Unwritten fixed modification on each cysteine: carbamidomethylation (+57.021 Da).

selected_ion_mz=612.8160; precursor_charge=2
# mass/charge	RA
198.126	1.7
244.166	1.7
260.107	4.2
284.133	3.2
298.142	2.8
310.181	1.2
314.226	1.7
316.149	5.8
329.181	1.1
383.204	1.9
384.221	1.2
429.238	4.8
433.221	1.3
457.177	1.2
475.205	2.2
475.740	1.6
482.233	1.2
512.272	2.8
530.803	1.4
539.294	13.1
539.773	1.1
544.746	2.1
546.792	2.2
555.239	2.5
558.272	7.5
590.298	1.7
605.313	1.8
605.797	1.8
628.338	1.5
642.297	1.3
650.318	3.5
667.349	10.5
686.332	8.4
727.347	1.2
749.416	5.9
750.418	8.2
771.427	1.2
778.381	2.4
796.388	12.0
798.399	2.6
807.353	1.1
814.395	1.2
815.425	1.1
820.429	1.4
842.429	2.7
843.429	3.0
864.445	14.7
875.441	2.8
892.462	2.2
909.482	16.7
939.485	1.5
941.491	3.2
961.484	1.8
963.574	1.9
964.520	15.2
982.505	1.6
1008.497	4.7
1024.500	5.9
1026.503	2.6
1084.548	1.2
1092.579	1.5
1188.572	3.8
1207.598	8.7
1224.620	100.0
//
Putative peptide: K[Lactyl]DLEQGVVGAH - probable, 90%
Precursor mass error: +2.3 ppm
Share of listed intensity explained: 62%
Cleavages seen: 7 of 10
Protein: Glyoxylate reductase/hydroxypyruvate reductase (Grhpr, Q91Z53)
Position in protein: 43-53
Taxon: Mus musculus
Annotation:
284.133 y3
298.142 b2-H2O
316.149 b2
383.204 y4
384.221 internal QGVV
429.238 b3
539.294 y6
558.272 b4
650.318 y7-NH3
667.349 y7
686.332 b5
778.381 y8-H2O
796.388 y8
842.429 b7
892.462 y9-NH3
909.482 y9
941.491 b8
1024.500 y10
1224.620 prec

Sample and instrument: The sample was taken from Mus musculus. The study asks whether protein lactylation drives the transition from acute kidney injury to chronic kidney disease in mice. Severe and moderate ischemic AKI models (35 or 25 min bilateral renal ischemia) were compared, and the lactylome of kidney tissue was profiled over time after injury. Conditions of this sample: material: kidney. enzyme=trypsin. The instrument in this experiment was timsTOF Pro. Fragment peaks have been charge-reduced to 1+ wherever their charge could be determined.